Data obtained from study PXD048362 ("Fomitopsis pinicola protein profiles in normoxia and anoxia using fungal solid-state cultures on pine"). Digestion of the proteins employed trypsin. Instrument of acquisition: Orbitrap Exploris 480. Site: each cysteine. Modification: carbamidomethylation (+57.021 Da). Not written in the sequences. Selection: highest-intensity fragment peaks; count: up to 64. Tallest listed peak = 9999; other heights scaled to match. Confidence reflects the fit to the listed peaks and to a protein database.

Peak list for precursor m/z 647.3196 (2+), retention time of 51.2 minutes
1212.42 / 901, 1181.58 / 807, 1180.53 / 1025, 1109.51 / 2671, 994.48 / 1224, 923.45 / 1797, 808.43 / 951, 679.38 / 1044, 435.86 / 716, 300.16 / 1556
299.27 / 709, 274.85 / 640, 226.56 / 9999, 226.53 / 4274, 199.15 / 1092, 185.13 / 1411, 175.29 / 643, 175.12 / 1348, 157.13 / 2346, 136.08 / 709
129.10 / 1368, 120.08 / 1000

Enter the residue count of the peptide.
Its length is 11 residues.

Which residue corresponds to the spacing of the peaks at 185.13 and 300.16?
Observed 115.03, residue mass 115.03, matched to aspartate (D).

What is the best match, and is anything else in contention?
LADADEYELVR (confidence 99%)

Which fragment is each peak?
y9+ 1109.51 | a2+ 157.13 | y7+ 923.45 | b3+ 300.16 | b2+ 185.13 | y1+ 175.12 | y8+ 994.48 | y5+ 679.38 | y10+ 1180.53 | y6+ 808.43 | immonium Y 136.08

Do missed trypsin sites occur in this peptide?
It has none.

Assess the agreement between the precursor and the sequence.
m/z calculated: 647.3197. Resulting error: -0.2 ppm.

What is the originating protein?
Vacuolar protein sorting-associated protein 45 (FOMPIDRAFT_1129308, S8FF99, Fomitopsis schrenkii), residues 109 to 119.